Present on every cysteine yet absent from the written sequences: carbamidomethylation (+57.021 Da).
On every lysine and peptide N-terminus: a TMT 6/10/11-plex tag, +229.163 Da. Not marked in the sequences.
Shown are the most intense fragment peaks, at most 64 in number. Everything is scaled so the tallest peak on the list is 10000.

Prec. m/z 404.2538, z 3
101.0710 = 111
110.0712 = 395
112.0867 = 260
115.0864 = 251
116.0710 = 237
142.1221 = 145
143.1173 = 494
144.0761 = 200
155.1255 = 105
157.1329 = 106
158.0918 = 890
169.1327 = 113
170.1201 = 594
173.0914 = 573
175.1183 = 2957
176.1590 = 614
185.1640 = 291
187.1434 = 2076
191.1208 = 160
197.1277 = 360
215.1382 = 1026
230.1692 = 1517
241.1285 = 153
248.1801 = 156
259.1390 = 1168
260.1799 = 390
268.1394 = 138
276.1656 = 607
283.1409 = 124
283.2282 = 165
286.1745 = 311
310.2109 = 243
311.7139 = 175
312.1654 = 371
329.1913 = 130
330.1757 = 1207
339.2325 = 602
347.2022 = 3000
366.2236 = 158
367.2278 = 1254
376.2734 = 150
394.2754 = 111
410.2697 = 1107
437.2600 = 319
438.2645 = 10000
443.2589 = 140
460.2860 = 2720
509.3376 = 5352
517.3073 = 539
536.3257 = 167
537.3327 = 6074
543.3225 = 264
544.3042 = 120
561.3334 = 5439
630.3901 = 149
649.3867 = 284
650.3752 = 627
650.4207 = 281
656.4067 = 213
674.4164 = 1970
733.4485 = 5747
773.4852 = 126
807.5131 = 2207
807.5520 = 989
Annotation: {"y(1)": 175.1183, "y(2)": 276.1656, "y(3)": 347.2022, "y(4)": 460.2860, "y(5)": 561.3334, "y(6)": 674.4164, "y(7)": 773.4852, "b(1)": 367.2278, "b(2)": 438.2645, "b(3)": 537.3327, "b(4)": 650.4207, "y(1)-NH3": 158.0918, "y(2)-NH3": 259.1390, "y(3)-H2O": 329.1913, "y(3)-NH3": 330.1757, "y(4)-NH3": 443.2589, "y(5)-H2O": 543.3225, "y(5)-NH3": 544.3042, "y(6)-H2O": 656.4067, "b(5)-H2O": 733.4485, "a(1)": 339.2325, "a(2)": 410.2697, "a(3)": 509.3376, "int(AT)": 173.0914, "int(IT-CO)": 187.1434, "int(IT-H2O)": 197.1277, "int(IT)": 215.1382, "int(TIA)": 286.1745, "imm(H)": 110.0712, "imm(R-NH3)": 112.0867, "tag ion": 230.1692}
Putative IDs:
1) HAVITIATR, 99%
Formula: C51[13C]4H96N15[15N]O14; Mass error: -0.1 ppm; Bond coverage: 8 of 8; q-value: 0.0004; Residues whose order the peaks leave open: none

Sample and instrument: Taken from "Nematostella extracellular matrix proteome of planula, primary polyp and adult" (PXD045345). The sample derives from Nematostella vectensis. The sample: material: decellularized mesoglea (extracellular matrix). Proteolysis: trypsin. What were the spectra measured on? Q Exactive.